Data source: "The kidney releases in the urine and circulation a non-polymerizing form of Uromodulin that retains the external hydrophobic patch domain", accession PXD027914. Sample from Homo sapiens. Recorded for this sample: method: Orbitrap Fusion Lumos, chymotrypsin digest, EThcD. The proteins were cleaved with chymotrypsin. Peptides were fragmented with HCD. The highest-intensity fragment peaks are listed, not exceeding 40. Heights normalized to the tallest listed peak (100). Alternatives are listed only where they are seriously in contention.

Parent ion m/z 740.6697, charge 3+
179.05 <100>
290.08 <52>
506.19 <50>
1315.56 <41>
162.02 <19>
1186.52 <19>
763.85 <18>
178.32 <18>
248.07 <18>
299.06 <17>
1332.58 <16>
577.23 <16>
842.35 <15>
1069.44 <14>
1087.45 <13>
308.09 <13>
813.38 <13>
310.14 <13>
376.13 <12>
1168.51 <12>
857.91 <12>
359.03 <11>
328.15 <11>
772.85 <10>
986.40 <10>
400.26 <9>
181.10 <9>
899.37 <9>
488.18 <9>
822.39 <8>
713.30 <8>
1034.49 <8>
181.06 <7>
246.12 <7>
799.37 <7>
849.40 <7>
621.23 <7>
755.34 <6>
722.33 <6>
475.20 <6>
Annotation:
179.05	y1
248.07	b2
290.08	y2-18
308.09	y2
310.14	int(PTE-18)
328.15	int(PTE)
376.13	b3
400.26	int(KTVA)
475.20	b4
488.18	y4-18
506.19	y4
577.23	y5
713.30	b6
722.33	b13(2+)
763.85	b14-18(2+)
772.85	b14(2+)
813.38	b15-18(2+)
822.39	b15(2+)
842.35	b7
849.40	b16-17(2+)
857.91	b16(2+)
899.37	b8
986.40	b9
1034.49	y9
1069.44	b10-18
1087.45	b10
1168.51	b11-18
1186.52	b11
1315.56	b12
Top hit: SC(cam)QVTHEGSTVEKTVAPTEC(cam)
Probability correct: 99%
Runners-up: n/a
Elemental formula: C89H146N26O36S2
Precursor mass error: +1.7 ppm
Intensity explained: 81%
Bonds covered: 16 of 19
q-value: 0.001
Order taken from the database: S1-C2, T5-H6, P17-T18